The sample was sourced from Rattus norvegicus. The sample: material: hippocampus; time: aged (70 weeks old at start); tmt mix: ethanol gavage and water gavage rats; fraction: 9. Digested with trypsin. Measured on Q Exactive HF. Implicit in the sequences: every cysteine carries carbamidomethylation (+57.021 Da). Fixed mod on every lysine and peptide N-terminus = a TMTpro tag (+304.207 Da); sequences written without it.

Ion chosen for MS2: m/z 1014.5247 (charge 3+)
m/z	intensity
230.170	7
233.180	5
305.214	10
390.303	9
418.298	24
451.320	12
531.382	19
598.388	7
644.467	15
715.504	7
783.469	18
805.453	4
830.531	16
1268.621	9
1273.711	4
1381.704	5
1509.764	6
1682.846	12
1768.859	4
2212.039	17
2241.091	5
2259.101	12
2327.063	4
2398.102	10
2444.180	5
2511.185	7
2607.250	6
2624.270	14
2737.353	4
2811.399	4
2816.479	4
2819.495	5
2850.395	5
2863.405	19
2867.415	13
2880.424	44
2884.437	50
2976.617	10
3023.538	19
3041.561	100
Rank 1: ILIADSNNQCVQIFSNDGQFK plus a sodium ion in place of a proton (+21.982 Da), site not determined, probability 90%
Species: Rattus norvegicus
Neutral mass: 3040.552 Da
Fragment matches:
230.170	7	?
233.180	5	?
305.214	10	cleaved tag
390.303	9	a1
418.298	24	b1
451.320	12	y1
531.382	19	b2
598.388	7	y2
644.467	15	b3
715.504	7	b4
783.469	18	y4
805.453	4	?
830.531	16	b5
1268.621	9	y8
1273.711	4	b9
1381.704	5	y9
1509.764	6	y10
1682.846	12	?
1768.859	4	y12
2212.039	17	y16
2241.091	5	b17-H2O
2259.101	12	b17
2327.063	4	y17
2398.102	10	y18
2444.180	5	b19
2511.185	7	y19
2607.250	6	y20-NH3
2624.270	14	y20
2737.353	4	?
2811.399	4	?
2816.479	4	?
2819.495	5	?
2850.395	5	?
2863.405	19	?
2867.415	13	?
2880.424	44	?
2884.437	50	?
2976.617	10	?
3023.538	19	?
3041.561	100	prec